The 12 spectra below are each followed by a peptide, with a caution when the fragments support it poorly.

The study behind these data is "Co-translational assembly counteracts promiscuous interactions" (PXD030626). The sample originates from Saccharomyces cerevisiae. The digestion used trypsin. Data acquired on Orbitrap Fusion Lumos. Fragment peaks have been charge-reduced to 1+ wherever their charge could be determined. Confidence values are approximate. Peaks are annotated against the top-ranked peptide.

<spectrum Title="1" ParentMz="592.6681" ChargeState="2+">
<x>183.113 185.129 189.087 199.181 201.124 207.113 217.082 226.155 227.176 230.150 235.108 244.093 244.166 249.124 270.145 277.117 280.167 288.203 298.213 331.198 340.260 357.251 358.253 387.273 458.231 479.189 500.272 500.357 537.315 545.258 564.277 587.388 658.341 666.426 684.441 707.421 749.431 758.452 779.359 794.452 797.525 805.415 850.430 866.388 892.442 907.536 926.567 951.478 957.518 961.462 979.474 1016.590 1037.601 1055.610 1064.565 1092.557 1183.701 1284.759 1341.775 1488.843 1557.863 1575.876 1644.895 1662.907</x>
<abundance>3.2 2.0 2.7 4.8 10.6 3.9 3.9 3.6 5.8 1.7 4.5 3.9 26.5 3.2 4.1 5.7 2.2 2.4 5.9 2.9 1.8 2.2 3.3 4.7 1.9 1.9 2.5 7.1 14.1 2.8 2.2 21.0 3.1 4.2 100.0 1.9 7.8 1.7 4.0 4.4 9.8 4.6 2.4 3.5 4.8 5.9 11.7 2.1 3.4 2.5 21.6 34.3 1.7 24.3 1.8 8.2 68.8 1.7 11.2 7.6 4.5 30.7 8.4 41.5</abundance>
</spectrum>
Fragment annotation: nothing assigned
Best match: not identified
Measured neutral mass: 1183.322 Da

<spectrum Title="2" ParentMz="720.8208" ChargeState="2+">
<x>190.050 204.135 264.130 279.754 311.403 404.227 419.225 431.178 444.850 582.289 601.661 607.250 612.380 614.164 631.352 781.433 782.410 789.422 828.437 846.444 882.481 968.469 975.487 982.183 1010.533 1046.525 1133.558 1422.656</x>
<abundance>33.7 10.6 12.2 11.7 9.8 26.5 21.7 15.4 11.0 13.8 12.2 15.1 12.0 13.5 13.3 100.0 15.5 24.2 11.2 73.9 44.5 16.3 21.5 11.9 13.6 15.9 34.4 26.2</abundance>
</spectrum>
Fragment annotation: nothing assigned
Best match: unknown
Measured neutral mass: 1439.627 Da

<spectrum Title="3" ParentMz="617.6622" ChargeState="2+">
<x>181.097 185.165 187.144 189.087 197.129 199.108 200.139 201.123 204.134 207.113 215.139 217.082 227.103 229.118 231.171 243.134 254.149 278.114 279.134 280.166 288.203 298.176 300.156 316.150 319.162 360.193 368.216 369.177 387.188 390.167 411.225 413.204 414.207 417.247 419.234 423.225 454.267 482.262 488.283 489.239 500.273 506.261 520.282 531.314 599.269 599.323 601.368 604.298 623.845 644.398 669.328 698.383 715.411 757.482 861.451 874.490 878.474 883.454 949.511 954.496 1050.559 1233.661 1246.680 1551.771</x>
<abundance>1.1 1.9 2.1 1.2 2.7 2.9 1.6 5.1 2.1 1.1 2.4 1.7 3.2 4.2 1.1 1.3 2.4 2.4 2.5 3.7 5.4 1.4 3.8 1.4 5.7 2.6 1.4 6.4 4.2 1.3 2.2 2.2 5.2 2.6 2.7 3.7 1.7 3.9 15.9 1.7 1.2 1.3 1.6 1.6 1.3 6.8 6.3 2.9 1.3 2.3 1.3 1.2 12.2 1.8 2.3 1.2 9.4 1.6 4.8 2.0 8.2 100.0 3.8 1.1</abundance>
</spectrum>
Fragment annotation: nothing assigned
Best match: no reliable match
Measured neutral mass: 1233.310 Da

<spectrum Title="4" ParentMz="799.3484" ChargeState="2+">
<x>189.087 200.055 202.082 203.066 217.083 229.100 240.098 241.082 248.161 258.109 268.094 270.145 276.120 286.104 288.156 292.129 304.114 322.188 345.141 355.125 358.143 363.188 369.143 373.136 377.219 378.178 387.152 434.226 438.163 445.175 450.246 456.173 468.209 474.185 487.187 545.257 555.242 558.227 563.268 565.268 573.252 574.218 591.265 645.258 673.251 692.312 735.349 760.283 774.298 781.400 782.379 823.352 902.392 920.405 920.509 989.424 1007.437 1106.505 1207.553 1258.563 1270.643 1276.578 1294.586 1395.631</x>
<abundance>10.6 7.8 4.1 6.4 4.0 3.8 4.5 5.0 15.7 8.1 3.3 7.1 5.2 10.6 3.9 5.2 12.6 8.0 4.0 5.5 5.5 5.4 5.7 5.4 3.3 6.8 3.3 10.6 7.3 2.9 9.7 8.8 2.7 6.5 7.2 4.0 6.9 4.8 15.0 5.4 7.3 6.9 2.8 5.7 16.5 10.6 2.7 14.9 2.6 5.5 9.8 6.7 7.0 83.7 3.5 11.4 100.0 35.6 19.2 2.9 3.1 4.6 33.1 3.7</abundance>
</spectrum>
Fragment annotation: nothing assigned
Best match: no confident match
Measured neutral mass: 1596.682 Da

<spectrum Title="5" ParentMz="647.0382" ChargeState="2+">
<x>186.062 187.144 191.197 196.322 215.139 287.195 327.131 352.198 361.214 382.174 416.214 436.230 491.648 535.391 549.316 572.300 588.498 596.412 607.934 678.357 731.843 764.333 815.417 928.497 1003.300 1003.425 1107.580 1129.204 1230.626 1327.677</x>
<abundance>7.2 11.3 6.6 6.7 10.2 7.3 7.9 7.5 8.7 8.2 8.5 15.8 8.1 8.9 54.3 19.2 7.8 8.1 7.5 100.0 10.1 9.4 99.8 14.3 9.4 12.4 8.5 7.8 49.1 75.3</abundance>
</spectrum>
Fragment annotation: nothing assigned
Best match: no reliable match
Measured neutral mass: 1292.062 Da

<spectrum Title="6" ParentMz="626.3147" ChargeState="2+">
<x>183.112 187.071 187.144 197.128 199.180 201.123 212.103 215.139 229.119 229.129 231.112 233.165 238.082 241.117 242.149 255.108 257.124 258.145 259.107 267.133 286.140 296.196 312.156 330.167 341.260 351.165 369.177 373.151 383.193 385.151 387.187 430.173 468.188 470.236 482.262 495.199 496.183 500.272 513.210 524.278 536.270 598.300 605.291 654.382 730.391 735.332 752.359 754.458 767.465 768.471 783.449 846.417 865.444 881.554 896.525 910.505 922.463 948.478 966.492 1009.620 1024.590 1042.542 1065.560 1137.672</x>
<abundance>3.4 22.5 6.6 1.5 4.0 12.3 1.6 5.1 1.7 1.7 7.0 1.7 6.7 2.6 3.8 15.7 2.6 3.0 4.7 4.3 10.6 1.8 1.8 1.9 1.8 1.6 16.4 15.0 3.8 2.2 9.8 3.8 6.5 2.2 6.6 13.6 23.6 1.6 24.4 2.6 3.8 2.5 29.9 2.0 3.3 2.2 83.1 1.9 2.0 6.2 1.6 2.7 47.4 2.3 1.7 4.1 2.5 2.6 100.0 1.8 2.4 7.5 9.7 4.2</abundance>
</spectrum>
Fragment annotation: nothing assigned
Best match: unknown
Measured neutral mass: 1250.615 Da

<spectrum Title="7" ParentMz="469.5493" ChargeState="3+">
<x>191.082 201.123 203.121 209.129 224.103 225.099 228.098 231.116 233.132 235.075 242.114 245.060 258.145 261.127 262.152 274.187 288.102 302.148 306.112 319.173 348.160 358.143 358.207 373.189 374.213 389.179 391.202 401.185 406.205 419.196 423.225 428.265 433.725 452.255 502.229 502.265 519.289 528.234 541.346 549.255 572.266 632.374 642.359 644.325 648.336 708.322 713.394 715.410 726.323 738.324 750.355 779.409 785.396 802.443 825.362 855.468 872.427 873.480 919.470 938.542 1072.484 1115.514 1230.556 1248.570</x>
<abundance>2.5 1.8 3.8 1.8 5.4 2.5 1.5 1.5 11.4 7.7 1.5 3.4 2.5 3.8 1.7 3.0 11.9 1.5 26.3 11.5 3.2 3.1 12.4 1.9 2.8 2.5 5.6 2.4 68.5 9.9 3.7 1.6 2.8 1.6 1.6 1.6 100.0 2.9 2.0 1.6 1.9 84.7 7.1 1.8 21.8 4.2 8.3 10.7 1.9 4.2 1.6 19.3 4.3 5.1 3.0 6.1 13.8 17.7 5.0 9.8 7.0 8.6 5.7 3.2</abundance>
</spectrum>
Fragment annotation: nothing assigned
Best match: none found
Measured neutral mass: 1405.626 Da

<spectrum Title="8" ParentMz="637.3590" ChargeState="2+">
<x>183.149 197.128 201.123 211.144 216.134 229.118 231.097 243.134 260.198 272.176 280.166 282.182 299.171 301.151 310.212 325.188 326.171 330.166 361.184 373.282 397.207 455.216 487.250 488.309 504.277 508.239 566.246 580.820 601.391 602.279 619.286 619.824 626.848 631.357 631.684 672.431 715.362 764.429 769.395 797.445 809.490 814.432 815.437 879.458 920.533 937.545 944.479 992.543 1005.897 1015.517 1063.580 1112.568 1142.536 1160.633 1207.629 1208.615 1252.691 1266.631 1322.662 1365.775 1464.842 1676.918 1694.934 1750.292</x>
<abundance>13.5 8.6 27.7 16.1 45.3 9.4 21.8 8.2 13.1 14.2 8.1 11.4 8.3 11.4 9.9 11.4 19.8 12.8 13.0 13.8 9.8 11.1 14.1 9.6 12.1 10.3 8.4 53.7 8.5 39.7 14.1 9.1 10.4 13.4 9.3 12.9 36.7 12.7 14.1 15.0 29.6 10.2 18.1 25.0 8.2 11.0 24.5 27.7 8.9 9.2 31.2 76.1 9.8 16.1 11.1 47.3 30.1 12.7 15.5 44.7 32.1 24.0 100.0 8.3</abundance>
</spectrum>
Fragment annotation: 504.277 (y4); 764.429 (y6); 879.458 (y7); 992.543 (y8); 1063.580 (y9); 1160.633 (y10); 580.820 (y10 2+); 211.144 (b2); 282.182 (b3); 487.250 (y4-NH3); 183.149 (a2)
Best match: IPALDFILTDR
Match confidence: 85%
Next best: something unlisted 15%
Molecular formula: C59H96N14O17
Error: -3.4 ppm
Intensity explained: 19%
Measured neutral mass: 1272.703 Da
Residues whose order the peaks leave open: F6-I7, L8-R11

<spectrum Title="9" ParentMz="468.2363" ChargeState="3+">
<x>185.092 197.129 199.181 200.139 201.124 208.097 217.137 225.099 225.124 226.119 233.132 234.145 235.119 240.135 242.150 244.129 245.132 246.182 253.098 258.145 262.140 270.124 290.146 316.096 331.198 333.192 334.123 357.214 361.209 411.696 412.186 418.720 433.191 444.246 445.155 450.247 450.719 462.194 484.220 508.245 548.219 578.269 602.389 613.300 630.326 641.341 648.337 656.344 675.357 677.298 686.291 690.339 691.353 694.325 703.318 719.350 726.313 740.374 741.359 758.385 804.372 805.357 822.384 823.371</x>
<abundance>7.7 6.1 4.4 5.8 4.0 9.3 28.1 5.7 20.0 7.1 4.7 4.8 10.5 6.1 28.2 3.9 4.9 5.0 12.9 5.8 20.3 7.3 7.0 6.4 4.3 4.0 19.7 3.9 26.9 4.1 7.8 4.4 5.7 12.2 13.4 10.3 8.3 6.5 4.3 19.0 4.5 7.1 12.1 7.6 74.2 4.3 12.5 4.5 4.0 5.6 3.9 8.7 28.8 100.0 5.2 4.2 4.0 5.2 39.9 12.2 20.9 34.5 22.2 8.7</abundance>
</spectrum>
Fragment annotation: nothing assigned
Best match: unidentified
Measured neutral mass: 1401.687 Da

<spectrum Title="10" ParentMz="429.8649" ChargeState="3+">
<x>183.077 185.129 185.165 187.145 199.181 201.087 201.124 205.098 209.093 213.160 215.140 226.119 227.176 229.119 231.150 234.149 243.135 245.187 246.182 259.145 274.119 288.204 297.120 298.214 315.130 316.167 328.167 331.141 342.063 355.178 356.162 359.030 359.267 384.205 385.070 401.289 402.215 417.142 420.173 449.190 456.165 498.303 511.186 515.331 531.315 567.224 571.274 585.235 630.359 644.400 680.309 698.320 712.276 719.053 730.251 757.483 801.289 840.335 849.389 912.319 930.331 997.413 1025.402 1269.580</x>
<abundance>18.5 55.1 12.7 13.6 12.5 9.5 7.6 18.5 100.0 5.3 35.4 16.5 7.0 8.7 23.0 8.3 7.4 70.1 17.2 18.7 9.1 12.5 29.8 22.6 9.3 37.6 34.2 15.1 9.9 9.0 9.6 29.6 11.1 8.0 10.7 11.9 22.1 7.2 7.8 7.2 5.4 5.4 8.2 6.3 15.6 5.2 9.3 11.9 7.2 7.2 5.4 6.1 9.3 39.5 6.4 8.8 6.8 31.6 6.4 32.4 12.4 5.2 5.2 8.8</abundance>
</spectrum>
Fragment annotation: nothing assigned
Best match: no peptide assigned
Measured neutral mass: 1286.573 Da

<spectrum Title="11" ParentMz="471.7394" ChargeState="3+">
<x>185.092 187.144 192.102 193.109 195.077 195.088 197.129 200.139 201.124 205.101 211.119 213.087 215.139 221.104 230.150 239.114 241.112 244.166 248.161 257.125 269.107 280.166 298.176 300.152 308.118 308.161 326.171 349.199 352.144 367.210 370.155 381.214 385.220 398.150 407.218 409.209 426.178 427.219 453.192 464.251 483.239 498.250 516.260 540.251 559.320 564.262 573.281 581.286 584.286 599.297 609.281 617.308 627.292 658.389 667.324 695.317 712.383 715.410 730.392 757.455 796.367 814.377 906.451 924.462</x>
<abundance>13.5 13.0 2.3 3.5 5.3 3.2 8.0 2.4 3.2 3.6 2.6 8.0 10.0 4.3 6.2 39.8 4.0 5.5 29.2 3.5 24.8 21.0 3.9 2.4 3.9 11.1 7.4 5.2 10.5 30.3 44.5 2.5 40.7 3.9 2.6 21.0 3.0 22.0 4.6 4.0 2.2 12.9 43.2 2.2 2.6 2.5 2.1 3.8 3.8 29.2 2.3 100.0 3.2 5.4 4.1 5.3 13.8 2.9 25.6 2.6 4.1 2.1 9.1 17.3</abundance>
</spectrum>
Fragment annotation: nothing assigned
Best match: no confident match
Measured neutral mass: 1412.196 Da

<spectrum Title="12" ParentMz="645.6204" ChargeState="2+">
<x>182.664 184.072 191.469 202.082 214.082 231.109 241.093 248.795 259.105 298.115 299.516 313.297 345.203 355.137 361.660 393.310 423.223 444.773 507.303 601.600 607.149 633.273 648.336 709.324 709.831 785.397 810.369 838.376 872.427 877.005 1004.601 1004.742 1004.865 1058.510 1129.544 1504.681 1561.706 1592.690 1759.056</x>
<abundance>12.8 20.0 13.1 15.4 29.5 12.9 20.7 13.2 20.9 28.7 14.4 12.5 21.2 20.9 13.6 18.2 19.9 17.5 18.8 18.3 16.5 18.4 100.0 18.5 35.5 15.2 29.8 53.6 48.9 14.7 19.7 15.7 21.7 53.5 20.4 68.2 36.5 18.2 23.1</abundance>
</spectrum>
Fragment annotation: nothing assigned
Best match: no peptide assigned
Measured neutral mass: 1289.226 Da